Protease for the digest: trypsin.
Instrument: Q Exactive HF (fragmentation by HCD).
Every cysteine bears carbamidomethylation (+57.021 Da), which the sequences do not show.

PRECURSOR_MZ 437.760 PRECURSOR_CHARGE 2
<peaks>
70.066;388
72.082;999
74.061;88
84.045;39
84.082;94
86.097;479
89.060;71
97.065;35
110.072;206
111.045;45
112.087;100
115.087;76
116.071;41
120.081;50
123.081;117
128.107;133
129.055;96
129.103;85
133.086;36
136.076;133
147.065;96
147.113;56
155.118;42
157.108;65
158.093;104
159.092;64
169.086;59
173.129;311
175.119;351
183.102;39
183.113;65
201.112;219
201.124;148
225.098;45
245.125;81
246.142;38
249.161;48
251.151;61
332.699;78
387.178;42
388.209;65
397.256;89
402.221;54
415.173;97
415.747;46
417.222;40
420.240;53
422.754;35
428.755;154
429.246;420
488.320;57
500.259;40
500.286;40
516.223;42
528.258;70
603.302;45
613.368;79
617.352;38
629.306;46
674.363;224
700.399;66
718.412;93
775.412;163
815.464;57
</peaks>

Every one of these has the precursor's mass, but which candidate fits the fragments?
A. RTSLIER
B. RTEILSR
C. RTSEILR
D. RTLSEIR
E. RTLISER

B, sequence RTEILSR. Per candidate, the matched b and y ions number 4 for A, 6 for B, 4 for C, 4 for D and 4 for E.

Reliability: 98%
Assigned peaks: 175.119 is y1, 488.320 is y4, 718.412 is y6, 500.286 is b4, 613.368 is b5, 700.399 is b6, 157.108 is y1-H2O, 158.093 is y1-NH3, 245.125 is y2-NH3, 428.755 is prec-H2O(2+), 429.246 is prec-NH3(2+), 74.061 is imm. T, 84.045 is imm. E-H2O, 86.097 is imm. L/I, 112.087 is imm. R-NH3